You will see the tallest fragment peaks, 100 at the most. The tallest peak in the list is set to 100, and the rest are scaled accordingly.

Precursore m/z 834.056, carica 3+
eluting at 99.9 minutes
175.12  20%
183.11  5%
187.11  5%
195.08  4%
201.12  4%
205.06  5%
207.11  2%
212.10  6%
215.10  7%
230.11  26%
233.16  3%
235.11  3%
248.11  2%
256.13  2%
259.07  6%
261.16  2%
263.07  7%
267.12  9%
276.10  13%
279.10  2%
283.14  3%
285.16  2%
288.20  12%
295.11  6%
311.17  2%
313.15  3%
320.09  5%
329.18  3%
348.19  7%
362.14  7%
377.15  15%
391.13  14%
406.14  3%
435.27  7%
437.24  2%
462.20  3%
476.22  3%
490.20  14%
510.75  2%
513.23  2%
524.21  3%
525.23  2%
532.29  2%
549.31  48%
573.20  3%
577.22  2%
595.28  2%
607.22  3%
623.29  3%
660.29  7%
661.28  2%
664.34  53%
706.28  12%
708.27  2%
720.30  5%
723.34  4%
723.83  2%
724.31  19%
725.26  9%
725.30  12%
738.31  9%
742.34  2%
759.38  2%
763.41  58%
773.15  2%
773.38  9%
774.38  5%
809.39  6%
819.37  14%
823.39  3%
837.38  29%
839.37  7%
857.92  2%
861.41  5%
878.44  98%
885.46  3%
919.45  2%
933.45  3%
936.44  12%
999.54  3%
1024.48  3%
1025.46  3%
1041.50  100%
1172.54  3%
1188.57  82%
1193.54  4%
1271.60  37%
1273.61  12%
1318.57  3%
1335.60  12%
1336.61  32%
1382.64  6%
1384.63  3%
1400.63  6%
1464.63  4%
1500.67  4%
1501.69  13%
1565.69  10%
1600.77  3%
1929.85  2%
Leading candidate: VDM[Oxidation]GASFIVTQM[Oxidation]FYDVDNFLR
Match probability: 99%
PTMs: oxidation on M3 and oxidation on M12
Chemical formula: C112H166N26O35S2
Matched intensity: 79%
Protein's organism: Sordaria macrospora
Order taken from the database: V1-D2, G4-A5, T10-Q11
Matched peaks: 1041.50 y8, 878.44 y7, 1188.57 y9, 763.41 y6, 664.34 y5, 549.31 y4, 1271.60 y10-CH4SO, 837.38 b8, 230.11 internal-TQ, 175.12 y1, 724.31 b7, 377.15 internal-TQM[Oxidation], 490.20 b5, 391.13 internal-DM[Oxidation]GA, 819.37 b8-H2O, 276.10 internal-QM[Oxidation], 706.28 b7-H2O, 288.20 y2, 1335.60 y10, 936.44 b9, 267.12 internal-M[Oxidation]F-CO, 773.38 b8-CH4SO, 263.07 internal-DM[Oxidation], 348.19 internal-SFI, 215.10 b2, 362.14 b3, 435.27 y3, 660.29 b7-CH4SO, 295.11 internal-M[Oxidation]F, 212.10 internal-TQ-H2O, 205.06 internal-M[Oxidation]G, 861.41 y7-NH3, 187.11 a2, 320.09 internal-DM[Oxidation]G, 183.11 internal-VT-H2O, 201.12 internal-VT, 462.20 a5, 329.18 internal-VTQ, 235.11 internal-SF, 823.39 y13-H2O^2, 476.22 internal-VTQM[Oxidation], 1024.48 y8-NH3, 1318.57 y10-NH3, 524.21 internal-TQM[Oxidation]F, 233.16 internal-FI-CO, 207.11 internal-SF-CO, 279.10 internal-YD, 723.83 y11-NH3^2, 532.29 y4-NH3, 577.22 b6, 261.16 internal-FI, 311.17 internal-VTQ-H2O, 248.11 internal-QM[Oxidation]-CO

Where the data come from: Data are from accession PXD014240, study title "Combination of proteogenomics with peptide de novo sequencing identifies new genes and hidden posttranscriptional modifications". The sample originates from Sordaria macrospora. Conditions of this sample: strain: R19027 (wild type); genotype: wild type; genome: PRJNA391581; material: mycelium; time: 7 days; medium: BMM liquid medium; method: trypsin digestion, pH 8. Protease used: trypsin.